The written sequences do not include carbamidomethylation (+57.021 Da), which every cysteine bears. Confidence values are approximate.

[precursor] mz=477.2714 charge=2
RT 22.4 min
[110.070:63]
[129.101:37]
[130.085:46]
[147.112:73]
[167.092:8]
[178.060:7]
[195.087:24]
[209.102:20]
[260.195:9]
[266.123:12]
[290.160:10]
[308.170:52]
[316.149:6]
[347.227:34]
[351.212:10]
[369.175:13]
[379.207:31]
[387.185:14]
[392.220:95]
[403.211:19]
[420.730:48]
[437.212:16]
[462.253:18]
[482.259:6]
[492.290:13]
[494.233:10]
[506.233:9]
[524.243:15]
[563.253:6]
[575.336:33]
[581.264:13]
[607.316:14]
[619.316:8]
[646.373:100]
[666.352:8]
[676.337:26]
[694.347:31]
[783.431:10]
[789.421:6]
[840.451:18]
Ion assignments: {"147.11": "y1 +K", "260.20": "y2 +I", "347.23": "y3 +S", "462.25": "y4 +D", "575.34": "y5 +I", "646.37": "y6 +A", "783.43": "y7 +H", "392.22": "y7++", "840.45": "y8 +G", "420.73": "y8++", "308.17": "b3 +LGH", "379.21": "b4 +A", "492.29": "b5 +I", "607.32": "b6 +D", "694.35": "b7 +S", "129.10": "y1-H2O", "130.09": "y1-NH3", "290.16": "b3-H2O", "676.34": "b7-H2O", "789.42": "b8-H2O", "351.21": "a4", "666.35": "a7", "167.09": "int(GH-CO)", "195.09": "int(GH)", "209.10": "int(HA)", "266.12": "int(GHA)", "316.15": "int(IDS)", "387.19": "int(AIDS)", "437.21": "int(HAID)", "110.07": "imm. H"}
Ranked matches:
- LGHAIDSIK - confident
Modifications: none
Calculated monoisotopic mass: 952.5342 Da
Cleavages seen: 8 of 8
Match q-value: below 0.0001
Observed mass: 952.528 Da

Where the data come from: Organism of origin: Flavobacterium johnsoniae UW101. Sample conditions: strain: UW101; material: soluble fraction; extract: SDS-PAGE gel bands, trypsin digest. Peptides were generated by digestion with trypsin. The measurements were made on Orbitrap Fusion Lumos.